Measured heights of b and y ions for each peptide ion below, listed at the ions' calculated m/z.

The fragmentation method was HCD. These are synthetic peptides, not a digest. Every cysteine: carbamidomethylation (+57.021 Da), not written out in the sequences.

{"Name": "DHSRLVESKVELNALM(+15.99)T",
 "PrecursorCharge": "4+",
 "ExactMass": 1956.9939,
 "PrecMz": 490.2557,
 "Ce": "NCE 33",
 "mz_array": [120.0655, 248.6168, 253.0931, 267.1009, 305.1588, 354.6930, 384.5438, 419.2143, 427.5580, 462.7303, 465.2527, 496.2263, 503.2670, 517.7812, 526.7778, 526.9460, 564.6407, 576.3120, 609.3104, 640.8333, 678.3491, 697.3754, 708.3787, 754.3968, 789.9153, 837.4213, 906.4601, 924.4534, 1052.5483],
 "intensity_array": [100.0, 6.0, 40.0, 18.0, 6.0, 11.0, 3.0, 12.0, 8.0, 10.0, 31.0, 5.0, 14.0, 6.0, 15.0, 53.0, 3.0, 11.0, 9.0, 22.0, 3.0, 12.0, 17.0, 14.0, 41.0, 19.0, 3.0, 10.0, 3.0],
 "annotation": ["y1", "b4 2+", "b2", "y2", "b5 2+", "b6 2+", "b10 3+", "b7 2+", "b11 3+", "b8 2+", "b12 3+", "b4", "b13 3+", "y9 2+", "b9 2+", "b14 3+", "b15 3+", "b10 2+", "b5", "b11 2+", "y6", "b12 2+", "b6", "b13 2+", "b14 2+", "b7", "y8", "b8", "b9"]}

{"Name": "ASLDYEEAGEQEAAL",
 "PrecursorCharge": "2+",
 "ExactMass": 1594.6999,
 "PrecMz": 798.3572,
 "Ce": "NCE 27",
 "mz_array": [132.1019, 159.0764, 203.1390, 272.1605, 274.1761, 387.1874, 403.2187, 531.2773, 550.2507, 679.2933, 788.3785, 808.3359, 879.3730, 917.4211, 936.3945, 1065.4371, 1193.4957, 1322.5383, 1393.5754, 1464.6125],
 "intensity_array": [55.0, 17.0, 100.0, 8.0, 13.0, 52.0, 7.0, 11.0, 55.0, 48.0, 8.0, 43.0, 48.0, 9.0, 35.0, 32.0, 44.0, 39.0, 30.0, 8.0],
 "annotation": ["y1", "b2", "y2", "b3", "y3", "b4", "y4", "y5", "b5", "b6", "y8", "b7", "b8", "y9", "b9", "b10", "b11", "b12", "b13", "b14"]}

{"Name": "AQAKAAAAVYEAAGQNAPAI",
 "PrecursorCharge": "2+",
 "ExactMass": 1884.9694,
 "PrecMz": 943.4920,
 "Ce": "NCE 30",
 "mz_array": [136.0737, 200.1030, 203.1390, 271.1401, 371.2289, 399.2350, 470.2722, 473.2613, 485.2718, 537.7825, 541.3093, 573.3011, 608.8196, 612.3464, 637.3304, 670.3519, 683.3835, 701.3597, 741.3890, 758.3812, 782.4519, 812.4261, 842.4261, 945.5153, 1074.5579, 1104.5320, 1145.5950, 1216.6321, 1273.6536, 1274.6376, 1401.7122, 1515.7550],
 "intensity_array": [13.0, 19.0, 23.0, 13.0, 100.0, 6.0, 16.0, 16.0, 18.0, 34.0, 29.0, 31.0, 14.0, 32.0, 3.0, 6.0, 36.0, 9.0, 9.0, 32.0, 66.0, 6.0, 7.0, 24.0, 25.0, 3.0, 25.0, 30.0, 14.0, 5.0, 22.0, 32.0],
 "annotation": ["immonium Y", "b2", "y2", "b3", "y4", "b4", "b5", "b10 2+", "y5", "b11 2+", "b6", "b12 2+", "b13 2+", "b7", "b14 2+", "y7", "b8", "b15 2+", "y8", "b16 2+", "b9", "y9", "b18 2+", "b10", "b11", "y11", "b12", "b13", "b14", "y13", "b15", "b16"]}

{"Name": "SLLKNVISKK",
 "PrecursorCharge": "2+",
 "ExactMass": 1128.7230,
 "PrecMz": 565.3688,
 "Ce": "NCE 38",
 "mz_array": [147.1128, 201.1234, 275.2078, 314.2074, 328.2105, 362.2398, 408.7687, 442.3024, 465.3108, 475.3239, 521.8528, 556.3453, 574.3923, 655.4138, 688.4352, 768.4978, 816.5302, 855.5298, 929.6143, 983.6248],
 "intensity_array": [59.0, 100.0, 29.0, 14.0, 2.0, 54.0, 16.0, 5.0, 20.0, 37.0, 7.0, 27.0, 17.0, 37.0, 85.0, 8.0, 70.0, 4.0, 56.0, 3.0],
 "annotation": ["y1", "b2", "y2", "b3", "b6 2+", "y3", "y7 2+", "b4", "y8 2+", "y4", "y9 2+", "b5", "y5", "b6", "y6", "b7", "y7", "b8", "y8", "b9"]}

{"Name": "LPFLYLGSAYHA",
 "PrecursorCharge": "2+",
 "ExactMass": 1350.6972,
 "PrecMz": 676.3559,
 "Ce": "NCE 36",
 "mz_array": [211.1441, 227.1139, 358.2125, 390.1772, 461.2143, 471.2966, 548.2463, 605.2678, 619.8138, 634.3599, 718.3519, 804.4655, 881.4152, 994.4993, 1141.5676, 1238.6205],
 "intensity_array": [43.0, 100.0, 86.0, 29.0, 11.0, 12.0, 10.0, 43.0, 2.0, 10.0, 35.0, 1.0, 39.0, 25.0, 16.0, 2.0],
 "annotation": ["b2", "y2", "b3", "y3", "y4", "b4", "y5", "y6", "y11 2+", "b5", "y7", "b7", "y8", "y9", "y10", "y11"]}

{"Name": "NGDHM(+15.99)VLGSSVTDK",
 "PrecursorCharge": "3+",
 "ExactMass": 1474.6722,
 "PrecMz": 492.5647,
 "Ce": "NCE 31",
 "mz_array": [147.1128, 262.1397, 275.1476, 286.1001, 335.6343, 363.1874, 462.2558, 549.2878, 571.1929, 595.2977, 636.3199, 652.8112, 670.2614, 681.3219, 693.3414, 783.3454, 806.4254, 840.3669, 905.4938],
 "intensity_array": [11.0, 9.0, 1.0, 3.0, 4.0, 23.0, 12.0, 17.0, 14.0, 3.0, 15.0, 2.0, 35.0, 8.0, 100.0, 3.0, 14.0, 1.0, 4.0],
 "annotation": ["y1", "y2", "y5 2+", "b5 2+", "b6 2+", "y3", "y4", "y5", "b5", "y11 2+", "y6", "y12 2+", "b6", "y13 2+", "y7", "b7", "y8", "b8", "y9"]}

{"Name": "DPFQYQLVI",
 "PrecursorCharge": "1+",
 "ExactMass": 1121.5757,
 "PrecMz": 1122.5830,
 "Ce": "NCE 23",
 "mz_array": [472.3130, 488.2140, 635.3763, 651.2773, 763.4349, 779.3359, 892.4199, 991.4883],
 "intensity_array": [2.0, 15.0, 3.0, 20.0, 2.0, 30.0, 78.0, 100.0],
 "annotation": ["y4", "b4", "y5", "b5", "y6", "b6", "b7", "b8"]}